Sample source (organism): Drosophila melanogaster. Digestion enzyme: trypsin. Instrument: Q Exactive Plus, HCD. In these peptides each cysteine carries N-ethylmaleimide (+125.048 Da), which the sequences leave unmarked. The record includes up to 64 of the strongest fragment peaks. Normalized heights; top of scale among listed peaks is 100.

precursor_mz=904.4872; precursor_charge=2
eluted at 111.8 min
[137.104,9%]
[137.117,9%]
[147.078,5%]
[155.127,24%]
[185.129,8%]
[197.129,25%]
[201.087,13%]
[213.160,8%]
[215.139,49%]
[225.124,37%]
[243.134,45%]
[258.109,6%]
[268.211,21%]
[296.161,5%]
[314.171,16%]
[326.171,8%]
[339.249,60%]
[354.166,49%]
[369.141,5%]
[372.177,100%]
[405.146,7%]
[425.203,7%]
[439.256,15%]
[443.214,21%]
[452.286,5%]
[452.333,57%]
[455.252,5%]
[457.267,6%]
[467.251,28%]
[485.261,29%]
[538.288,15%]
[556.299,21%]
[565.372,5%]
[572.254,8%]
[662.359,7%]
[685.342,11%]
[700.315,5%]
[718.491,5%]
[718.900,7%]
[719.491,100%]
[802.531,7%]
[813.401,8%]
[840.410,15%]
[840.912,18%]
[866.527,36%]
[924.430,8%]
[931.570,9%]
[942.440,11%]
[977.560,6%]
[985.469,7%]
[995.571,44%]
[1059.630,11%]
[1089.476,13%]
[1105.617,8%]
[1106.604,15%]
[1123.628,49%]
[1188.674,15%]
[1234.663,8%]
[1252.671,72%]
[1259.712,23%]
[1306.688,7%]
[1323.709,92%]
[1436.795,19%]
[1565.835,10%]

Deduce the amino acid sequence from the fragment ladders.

The precursor is at m/z 904.4872, its charge is 2+, and its neutral mass is 1806.960 Da.

y ladder as read from the C-terminus, with water plus a proton (19.018) as the base:
y1 155.127: +136.109 = K(+8.01)
y2 268.211: +113.084 = L/I
y3 339.249: +71.038 = A
y4 452.333: +113.084 = L/I
y? 719.491: +267.158 = an unread stretch
y? 866.527: +147.036 = M(+15.99)
y? 995.571: +129.044 = E
y? 1123.628: +128.057 = Q
y? 1252.671: +129.043 = E
y? 1323.709: +71.038 = A
y? 1436.795: +113.086 = L/I
y? 1565.835: +129.040 = E
From the last y ion up to MH+: 242.13 = perhaps E + L/I, or K + N (order unknown)

The b series goes from the N-terminus, and its starting value is a proton (1.007):
b2 243.134: +242.127 = perhaps E + L/I, or K + N (order unknown)
b3 372.177: +129.043 = E
b4 485.261: +113.084 = L/I
b5 556.299: +71.038 = A
b6 685.342: +129.043 = E
b7 813.401: +128.059 = Q
b8 942.440: +129.039 = E
b9 1089.476: +147.036 = M(+15.99)

Sequence with mass gaps: {242.127}ELAEQEM[Oxidation]{267.158}LALK[Label:13C(6)15N(2)]. Mass does not tell L from I, so L stands for either.

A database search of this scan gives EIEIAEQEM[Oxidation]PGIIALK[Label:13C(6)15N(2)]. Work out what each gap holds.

242.127 = EI (calculated 242.127)
267.158 = PGI (calculated 267.158)
The whole peptide comes to 1806.953 Da, against 1806.960 measured.

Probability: 99%
Labelled peaks:
372.177 → b3
719.491 → y7
1323.709 → y12
1252.671 → y11
339.249 → y3
452.333 → y4
354.166 → b3-H2O
1123.628 → y10
215.139 → a2
243.134 → b2
995.571 → y9
225.124 → b2-H2O
866.527 → y8
485.261 → b4
467.251 → b4-H2O
155.127 → y1
1259.712 → y12-CH4SO
443.214 → int(EIAE)
556.299 → b5
268.211 → y2
1436.795 → y13
314.171 → int(EIA)
1106.604 → y10-NH3
538.288 → b5-H2O
1188.674 → y11-CH4SO
1089.476 → b9
201.087 → int(AE)
1059.630 → y10-CH4SO
942.440 → b8
685.342 → b6
1565.835 → y14
931.570 → y9-CH4SO
137.117 → y1-H2O
185.129 → int(IA)
813.401 → b7
924.430 → b8-H2O
1234.663 → y11-H2O
1105.617 → y10-H2O
405.146 → int(QEM[Oxidation])
662.359 → y12++
802.531 → y8-CH4SO
718.900 → y13++
1306.688 → y12-NH3
258.109 → int(EQ)
977.560 → y9-H2O
457.267 → a4
296.161 → int(EIA-H2O)
452.286 → int(PGIIA)
565.372 → int(PGIIAL)